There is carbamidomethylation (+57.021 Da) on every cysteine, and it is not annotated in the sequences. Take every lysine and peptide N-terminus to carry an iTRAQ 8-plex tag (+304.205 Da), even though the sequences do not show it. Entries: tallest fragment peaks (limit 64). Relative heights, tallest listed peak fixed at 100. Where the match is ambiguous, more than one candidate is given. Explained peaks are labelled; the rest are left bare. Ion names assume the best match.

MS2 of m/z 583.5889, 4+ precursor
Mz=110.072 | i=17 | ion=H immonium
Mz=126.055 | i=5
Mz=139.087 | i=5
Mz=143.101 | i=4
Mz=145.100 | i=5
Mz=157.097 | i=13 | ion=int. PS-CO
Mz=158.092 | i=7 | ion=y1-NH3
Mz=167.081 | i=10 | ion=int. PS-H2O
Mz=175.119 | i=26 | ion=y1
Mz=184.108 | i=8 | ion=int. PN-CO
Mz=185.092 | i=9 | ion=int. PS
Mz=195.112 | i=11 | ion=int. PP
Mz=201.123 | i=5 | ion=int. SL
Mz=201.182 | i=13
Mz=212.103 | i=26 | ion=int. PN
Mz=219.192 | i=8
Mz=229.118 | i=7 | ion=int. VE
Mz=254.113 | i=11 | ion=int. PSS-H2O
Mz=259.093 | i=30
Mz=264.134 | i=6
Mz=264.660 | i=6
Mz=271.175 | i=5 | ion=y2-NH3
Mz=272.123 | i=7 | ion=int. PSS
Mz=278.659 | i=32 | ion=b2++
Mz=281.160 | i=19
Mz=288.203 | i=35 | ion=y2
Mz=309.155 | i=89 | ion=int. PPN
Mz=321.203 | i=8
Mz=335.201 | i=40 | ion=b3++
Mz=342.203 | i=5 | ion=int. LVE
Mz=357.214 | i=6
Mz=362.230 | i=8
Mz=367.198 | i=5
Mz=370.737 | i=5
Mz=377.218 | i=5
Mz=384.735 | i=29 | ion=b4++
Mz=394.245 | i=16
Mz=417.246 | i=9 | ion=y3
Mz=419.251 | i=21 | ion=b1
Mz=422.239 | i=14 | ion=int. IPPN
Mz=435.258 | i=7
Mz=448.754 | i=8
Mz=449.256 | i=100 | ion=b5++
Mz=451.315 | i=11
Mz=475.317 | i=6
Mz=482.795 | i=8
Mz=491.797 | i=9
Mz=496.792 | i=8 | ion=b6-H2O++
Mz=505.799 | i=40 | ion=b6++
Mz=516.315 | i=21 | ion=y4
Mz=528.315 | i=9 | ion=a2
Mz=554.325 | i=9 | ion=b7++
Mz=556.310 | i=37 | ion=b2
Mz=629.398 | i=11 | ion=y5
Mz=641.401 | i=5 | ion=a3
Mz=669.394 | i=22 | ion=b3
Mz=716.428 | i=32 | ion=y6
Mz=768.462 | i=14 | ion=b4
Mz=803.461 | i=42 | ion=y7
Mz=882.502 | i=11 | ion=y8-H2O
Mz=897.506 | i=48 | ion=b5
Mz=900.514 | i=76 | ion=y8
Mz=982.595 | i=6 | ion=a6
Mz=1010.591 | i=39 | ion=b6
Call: NHLVEIPPNLPSSLVELR
Estimated confidence: confident
Chemical formula: C98[13C]7H175N28[15N]O30
Mass error: +0.0 ppm
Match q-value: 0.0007
Measured neutral mass: 2330.326 Da

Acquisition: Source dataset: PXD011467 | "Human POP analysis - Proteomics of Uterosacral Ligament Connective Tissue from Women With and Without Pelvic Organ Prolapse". Organism(s): Homo sapiens. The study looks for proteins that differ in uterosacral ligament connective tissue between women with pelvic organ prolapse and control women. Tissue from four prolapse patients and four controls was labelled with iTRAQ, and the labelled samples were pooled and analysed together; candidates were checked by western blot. Protease for the digest: trypsin. The peptides were measured on Q Exactive.